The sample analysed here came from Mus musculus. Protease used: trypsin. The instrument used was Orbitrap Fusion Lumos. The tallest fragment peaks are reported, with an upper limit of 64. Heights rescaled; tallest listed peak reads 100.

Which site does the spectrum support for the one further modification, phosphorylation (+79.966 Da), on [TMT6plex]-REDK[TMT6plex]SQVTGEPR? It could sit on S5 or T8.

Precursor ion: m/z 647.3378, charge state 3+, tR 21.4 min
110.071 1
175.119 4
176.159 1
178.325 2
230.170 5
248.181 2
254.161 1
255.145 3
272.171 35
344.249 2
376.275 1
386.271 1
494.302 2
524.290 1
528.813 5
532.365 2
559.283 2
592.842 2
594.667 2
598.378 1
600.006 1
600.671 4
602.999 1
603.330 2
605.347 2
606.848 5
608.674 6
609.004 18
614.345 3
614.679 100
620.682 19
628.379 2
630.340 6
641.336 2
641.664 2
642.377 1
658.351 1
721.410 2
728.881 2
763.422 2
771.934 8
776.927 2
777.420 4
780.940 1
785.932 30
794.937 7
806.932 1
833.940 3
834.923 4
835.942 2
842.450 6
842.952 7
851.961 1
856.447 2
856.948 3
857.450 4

The site is S5: [TMT6plex]-REDK[TMT6plex]S[Phospho]QVTGEPR. The observation of y5 at 559.283 and y6 at 658.351 is consistent with S5 and inconsistent with T8.

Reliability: 0.99
Fragment assignments: 175.119: y1, 230.170: intact tag, 254.161: y2-18, 255.145: y2-17, 272.171: y2, 386.271: b1, 494.302: b4^2, 528.813: b5-98^2, 559.283: y5, 592.842: b6-98^2, 606.848: y9-98^2, 614.679: precursor-98^3, 630.340: b3, 641.336: precursor-18^3, 641.664: precursor-17^3, 642.377: b7-98^2, 658.351: y6, 721.410: b9-98^2, 728.881: y11-98^2, 785.932: b10-98^2, 834.923: b10^2